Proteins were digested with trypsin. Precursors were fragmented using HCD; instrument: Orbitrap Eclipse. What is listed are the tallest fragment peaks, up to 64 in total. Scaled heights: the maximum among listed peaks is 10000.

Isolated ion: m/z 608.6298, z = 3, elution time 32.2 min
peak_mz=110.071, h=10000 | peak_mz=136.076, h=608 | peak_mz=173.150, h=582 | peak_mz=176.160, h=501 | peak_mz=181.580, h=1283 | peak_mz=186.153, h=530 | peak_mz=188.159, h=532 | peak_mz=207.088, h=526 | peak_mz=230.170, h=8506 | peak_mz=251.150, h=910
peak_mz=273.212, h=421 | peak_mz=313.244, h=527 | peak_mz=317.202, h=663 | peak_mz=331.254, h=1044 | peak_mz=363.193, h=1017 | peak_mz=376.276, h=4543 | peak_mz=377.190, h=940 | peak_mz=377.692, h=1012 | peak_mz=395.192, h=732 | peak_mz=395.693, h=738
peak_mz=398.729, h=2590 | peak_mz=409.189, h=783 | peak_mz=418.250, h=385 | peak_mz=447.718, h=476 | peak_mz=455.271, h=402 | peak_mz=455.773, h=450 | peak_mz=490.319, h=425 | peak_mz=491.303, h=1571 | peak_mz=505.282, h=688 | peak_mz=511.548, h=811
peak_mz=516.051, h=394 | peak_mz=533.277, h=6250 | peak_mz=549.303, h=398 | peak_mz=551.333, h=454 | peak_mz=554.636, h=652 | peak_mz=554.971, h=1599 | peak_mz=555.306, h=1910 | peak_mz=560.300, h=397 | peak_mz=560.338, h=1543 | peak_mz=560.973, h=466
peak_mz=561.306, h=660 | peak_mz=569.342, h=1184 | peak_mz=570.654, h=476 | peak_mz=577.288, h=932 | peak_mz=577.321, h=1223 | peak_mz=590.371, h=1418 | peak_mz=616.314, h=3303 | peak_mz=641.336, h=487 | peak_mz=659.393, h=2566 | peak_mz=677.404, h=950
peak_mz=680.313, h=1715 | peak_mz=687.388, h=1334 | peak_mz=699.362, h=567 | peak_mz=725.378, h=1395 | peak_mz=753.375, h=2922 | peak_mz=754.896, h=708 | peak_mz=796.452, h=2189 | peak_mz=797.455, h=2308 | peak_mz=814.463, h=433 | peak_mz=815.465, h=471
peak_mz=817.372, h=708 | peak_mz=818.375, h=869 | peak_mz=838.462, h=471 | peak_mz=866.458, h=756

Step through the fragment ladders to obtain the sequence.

The precursor at m/z 608.6298 with charge 3+ has a neutral mass of 1822.868 Da.

Starting from water plus a proton (19.018), the y series reads from the C-terminus:
y1 376.276: +357.258 = K(+229.16)
y2 491.303: +115.027 = D
y3 590.371: +99.068 = V
The whole peptide (MH+) lies 1233.50 above the last y ion, matching a stretch that the mass alone does not identify

b ions, from the N-terminus, starting at a proton (1.007):
b1 317.202: +316.195 = S with the terminal +229.16
b2 418.250: +101.048 = T
b3 533.277: +115.027 = D
b4 680.313: +147.036 = M(+15.99)
b5 817.372: +137.059 = H

b 817.372 plus y 590.371 differs from the neutral mass plus two protons by 417.14 = a stretch that the mass alone does not identify

Putting the steps together: (+229.16)-STDM(+15.99)H<417.14>VDK(+229.16). This is not a full sequence.

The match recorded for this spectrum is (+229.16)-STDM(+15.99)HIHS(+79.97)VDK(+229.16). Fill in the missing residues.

The gap of 417.14 is IHS(+79.97), calculated 417.141.
Peptide mass: 1822.869 Da (calculated).

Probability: 0.99
Assignments: 376.276 (y1), 491.303 (y2), 590.371 (y3), 447.718 (y5++), 317.202 (b1), 418.250 (b2), 533.277 (b3), 680.313 (b4), 817.372 (b5), 409.189 (b5++), 659.393 (y4-H3PO4), 796.452 (y5-H3PO4), 398.729 (y5-H3PO4++), 455.271 (y6-H3PO4++), 616.314 (b4-CH4SO), 753.375 (b5-CH4SO), 866.458 (b6-CH4SO), 505.282 (a3), 251.150 (int(HI)), 110.071 (immonium H), 230.170 (intact tag), 455.773 (y6-H3PO4++ 13C)